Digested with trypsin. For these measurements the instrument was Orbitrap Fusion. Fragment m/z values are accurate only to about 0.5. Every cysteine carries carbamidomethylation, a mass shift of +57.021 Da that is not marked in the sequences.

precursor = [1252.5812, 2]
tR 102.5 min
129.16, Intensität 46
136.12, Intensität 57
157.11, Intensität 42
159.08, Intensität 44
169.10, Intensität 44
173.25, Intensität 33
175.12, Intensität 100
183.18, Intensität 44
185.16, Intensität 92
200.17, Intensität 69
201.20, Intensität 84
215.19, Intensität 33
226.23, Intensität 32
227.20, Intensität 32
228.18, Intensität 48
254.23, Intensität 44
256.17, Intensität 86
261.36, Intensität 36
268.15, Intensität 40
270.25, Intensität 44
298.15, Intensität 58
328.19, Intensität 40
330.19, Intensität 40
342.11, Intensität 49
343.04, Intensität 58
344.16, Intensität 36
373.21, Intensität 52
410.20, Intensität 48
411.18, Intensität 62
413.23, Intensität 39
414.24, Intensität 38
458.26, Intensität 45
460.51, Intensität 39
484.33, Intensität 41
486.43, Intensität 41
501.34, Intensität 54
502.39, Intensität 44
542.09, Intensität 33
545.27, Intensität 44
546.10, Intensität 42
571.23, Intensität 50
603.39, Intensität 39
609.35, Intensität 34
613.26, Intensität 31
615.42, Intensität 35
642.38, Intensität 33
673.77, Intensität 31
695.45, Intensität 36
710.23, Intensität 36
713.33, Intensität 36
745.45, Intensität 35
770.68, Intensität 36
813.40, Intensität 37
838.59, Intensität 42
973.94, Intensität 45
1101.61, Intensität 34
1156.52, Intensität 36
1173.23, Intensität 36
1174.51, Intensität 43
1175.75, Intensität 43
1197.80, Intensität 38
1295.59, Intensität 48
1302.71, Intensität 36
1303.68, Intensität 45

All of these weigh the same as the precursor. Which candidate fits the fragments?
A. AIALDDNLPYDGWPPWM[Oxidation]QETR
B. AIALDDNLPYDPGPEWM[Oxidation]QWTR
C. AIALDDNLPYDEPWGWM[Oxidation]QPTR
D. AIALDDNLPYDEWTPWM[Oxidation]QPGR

Select C (AIALDDNLPYDEPWGWM[Oxidation]QPTR). b and y ions with a match: 7 for A, 7 for B, 10 for C and 8 for D.

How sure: very high, 99%
Interpreted peaks:
mz,ion
136.12,Imm-Y
157.11,a2 or y1-H2O
159.08,Imm-W
175.12,y1
185.16,b2
228.18,a3
256.17,b3
373.21,y3
484.33,b5
501.34,y4
713.33,b7
1174.51,y9
1303.68,y10